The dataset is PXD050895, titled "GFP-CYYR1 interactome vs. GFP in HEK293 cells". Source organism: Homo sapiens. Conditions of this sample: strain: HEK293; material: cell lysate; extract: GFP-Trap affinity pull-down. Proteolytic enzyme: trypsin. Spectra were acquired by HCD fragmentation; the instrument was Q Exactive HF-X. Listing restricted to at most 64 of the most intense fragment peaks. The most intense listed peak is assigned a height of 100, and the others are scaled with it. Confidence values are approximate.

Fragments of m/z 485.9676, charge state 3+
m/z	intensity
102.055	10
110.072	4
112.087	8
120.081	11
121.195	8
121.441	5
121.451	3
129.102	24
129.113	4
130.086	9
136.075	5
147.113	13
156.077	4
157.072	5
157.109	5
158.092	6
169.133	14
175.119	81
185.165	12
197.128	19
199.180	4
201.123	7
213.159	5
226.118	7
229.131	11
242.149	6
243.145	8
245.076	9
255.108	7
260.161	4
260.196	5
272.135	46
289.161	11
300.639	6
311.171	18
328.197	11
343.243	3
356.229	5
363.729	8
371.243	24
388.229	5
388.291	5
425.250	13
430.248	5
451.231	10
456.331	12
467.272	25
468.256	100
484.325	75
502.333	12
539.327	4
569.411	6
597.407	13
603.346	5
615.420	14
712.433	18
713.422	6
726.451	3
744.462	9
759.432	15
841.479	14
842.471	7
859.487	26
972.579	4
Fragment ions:
102.06: immonium E
112.09: immonium R-NH3
129.10: y(1)-H2O
129.11: a(1)
130.09: y(1)-NH3
147.11: y(1)
260.20: y(2)
343.24: a(3)
356.23: LNK internal
363.73: y(6)-H2O^2+
371.24: b(3)
388.29: y(3)
430.25: y(7)^2+
456.33: a(4)
484.33: b(4)
502.33: y(4)
569.41: a(5)
597.41: b(5)
615.42: y(5)
712.43: b(6)
726.45: y(6)-H2O
744.46: y(6)
841.48: b(7)
842.47: y(7)-NH3
859.49: y(7)
972.58: y(8)
Potential peptides:
* RTLLIDELNKLK, very high, 99%
Modifications: none; Precursor mass error: -0.7 ppm; Bonds covered: 9 of 11; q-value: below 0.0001; Source protein: Anillin (ANLN, Q9NQW6); Location: 770-781; Species: Homo sapiens; Residues whose order the peaks leave open: R1-L3